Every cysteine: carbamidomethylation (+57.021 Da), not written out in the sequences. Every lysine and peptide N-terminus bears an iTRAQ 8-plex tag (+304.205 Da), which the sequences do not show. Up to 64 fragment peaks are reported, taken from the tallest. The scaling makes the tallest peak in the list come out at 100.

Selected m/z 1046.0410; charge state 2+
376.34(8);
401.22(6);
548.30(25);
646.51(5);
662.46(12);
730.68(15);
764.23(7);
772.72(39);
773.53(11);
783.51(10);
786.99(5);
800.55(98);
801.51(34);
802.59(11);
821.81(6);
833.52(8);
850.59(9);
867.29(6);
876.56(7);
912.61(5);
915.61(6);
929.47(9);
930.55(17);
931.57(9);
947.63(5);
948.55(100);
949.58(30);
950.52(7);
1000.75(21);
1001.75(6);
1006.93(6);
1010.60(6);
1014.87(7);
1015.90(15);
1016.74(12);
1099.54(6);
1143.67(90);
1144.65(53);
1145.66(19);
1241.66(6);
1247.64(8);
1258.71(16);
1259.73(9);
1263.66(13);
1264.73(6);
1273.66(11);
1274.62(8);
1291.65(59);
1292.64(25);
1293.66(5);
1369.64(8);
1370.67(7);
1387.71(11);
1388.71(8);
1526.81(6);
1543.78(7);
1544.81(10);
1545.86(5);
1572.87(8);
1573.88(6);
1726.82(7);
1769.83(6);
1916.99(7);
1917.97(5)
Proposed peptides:
1) AGDREDITEPAICALR 0.99
Mods: only the fixed ones | Calculated monoisotopic mass: 2090.0733 Da | Bond coverage: 10 of 15 | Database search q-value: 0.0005 | Residues the ladder does not order: G2-D3, I7-T8, P10-A11, C13-L15
Explained peaks: b1 (376.34), b3 (548.30), b9^2+ (646.51), b11^2+ (730.68), y13^2+ (772.72), y7-NH3 (783.51), b12^2+ (786.99), y7 (800.55), y7 M+1 (801.51), b5 (833.52), y8-NH3 (912.61), y8 (929.47), b6-H2O (930.55), b6 (948.55), b6 M+1 (949.58), y10 (1143.67), y10 M+1 (1144.65), y11-NH3 (1241.66), y11 (1258.71), y11 M+1 (1259.73), a9 (1263.66), b9-H2O (1273.66), b9 (1291.65), b9 M+1 (1292.64), y12-H2O (1369.64), y12 (1387.71), y13-NH3 (1526.81), y13 (1543.78), a12 (1544.81), b12 (1572.87), b12 M+1 (1573.88), b15 (1916.99), b15 M+1 (1917.97)

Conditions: The sample was prepared from Rattus rattus. The sample: material: INS-1E insulinoma cells; strain: INS-1E. The peptides result from digestion with trypsin. Measured on LTQ Orbitrap Velos (CID). Fragment m/z values are accurate only to about 0.5.